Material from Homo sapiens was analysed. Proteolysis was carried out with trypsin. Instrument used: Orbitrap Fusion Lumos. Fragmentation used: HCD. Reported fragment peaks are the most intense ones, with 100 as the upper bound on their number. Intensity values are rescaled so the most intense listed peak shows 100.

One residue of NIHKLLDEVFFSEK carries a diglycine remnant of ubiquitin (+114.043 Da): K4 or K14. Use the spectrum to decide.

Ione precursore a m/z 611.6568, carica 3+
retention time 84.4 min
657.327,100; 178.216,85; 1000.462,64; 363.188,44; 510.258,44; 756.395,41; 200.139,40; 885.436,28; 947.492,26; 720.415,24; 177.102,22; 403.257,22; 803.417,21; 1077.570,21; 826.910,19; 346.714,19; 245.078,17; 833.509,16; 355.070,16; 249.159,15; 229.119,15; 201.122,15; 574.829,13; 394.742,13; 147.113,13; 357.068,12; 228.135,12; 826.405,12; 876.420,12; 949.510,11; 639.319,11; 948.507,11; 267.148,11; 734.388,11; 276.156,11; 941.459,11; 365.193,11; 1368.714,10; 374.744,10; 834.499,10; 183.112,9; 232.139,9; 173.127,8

K4 carries the modification: NIHK(gg)LLDEVFFSEK. The modification must be on K4, not on K14, to fit y3 at 363.188, y5 at 657.327 and y8 at 1000.462.

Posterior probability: 99%
Fragment ions:
| m/z | ion |
|---|---|
| 657.33 | y5 |
| 1000.46 | y8 |
| 363.19 | y3 |
| 510.26 | y4 |
| 756.40 | y6 |
| 200.14 | a2 |
| 885.44 | y7 |
| 720.42 | b5 |
| 803.42 | y12 2+ |
| 1077.57 | b8 |
| 245.08 | internal DE |
| 833.51 | b6 |
| 229.12 | internal LD |
| 201.12 | internal LD-CO |
| 147.11 | y1 |
| 228.14 | b2 |
| 639.32 | y5-H2O |
| 276.16 | y2 |
| 365.19 | b3 |